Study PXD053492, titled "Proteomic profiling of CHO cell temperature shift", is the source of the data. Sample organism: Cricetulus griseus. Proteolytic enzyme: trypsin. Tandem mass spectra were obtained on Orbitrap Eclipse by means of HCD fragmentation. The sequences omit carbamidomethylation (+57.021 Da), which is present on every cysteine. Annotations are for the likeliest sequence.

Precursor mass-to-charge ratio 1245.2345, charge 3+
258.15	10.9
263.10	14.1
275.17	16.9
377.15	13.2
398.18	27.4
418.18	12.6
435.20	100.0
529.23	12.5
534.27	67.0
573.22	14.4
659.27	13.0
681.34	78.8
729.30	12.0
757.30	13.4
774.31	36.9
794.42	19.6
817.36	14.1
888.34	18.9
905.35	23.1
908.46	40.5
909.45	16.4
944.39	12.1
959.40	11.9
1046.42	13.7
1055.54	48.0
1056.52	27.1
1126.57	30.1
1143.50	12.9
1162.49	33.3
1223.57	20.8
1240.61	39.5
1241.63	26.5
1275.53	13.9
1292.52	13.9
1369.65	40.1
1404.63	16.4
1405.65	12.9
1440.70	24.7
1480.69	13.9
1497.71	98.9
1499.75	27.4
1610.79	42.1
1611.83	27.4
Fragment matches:
  275.17 y2 +QK
  435.20 y3 +C
  534.27 y4 +V
  681.34 y5 +F
  794.42 y6 +L
  908.46 y7 +N
  1055.54 y8 +F
  1126.57 y9 +A
  1240.61 y10 +N
  1369.65 y11 +E
  1440.70 y12 +A
  1497.71 y13 +G
  1610.79 y14 +L
  1480.69 y26++
  263.10 b2 +DF
  377.15 b3 +N
  774.31 b6 +PNW
  905.35 b7 +M
  1162.49 b10 +SAV
  1404.63 b12 +EI
  258.15 y2-NH3
  418.18 y3-NH3
  1223.57 y10-NH3
  757.30 b6-NH3
  888.34 b7-NH3
  1046.42 b9-NH3
  398.18 internal PNW
Assignment: DFNPNWMSAVEILDDDNFLGAENAFNLFVCQK (0.99)
Elemental formula: C167H241N41O53S2; Calculated monoisotopic mass: 3732.6865 Da; Mass error: -1.3 ppm; Source protein: DNA damage-binding protein 1 (Ddb1, A0A9J7FL88); Stretches of unproven order: D1-F2, P4-W6, S8-V10, E11-I12, L13-F18, Q31-K32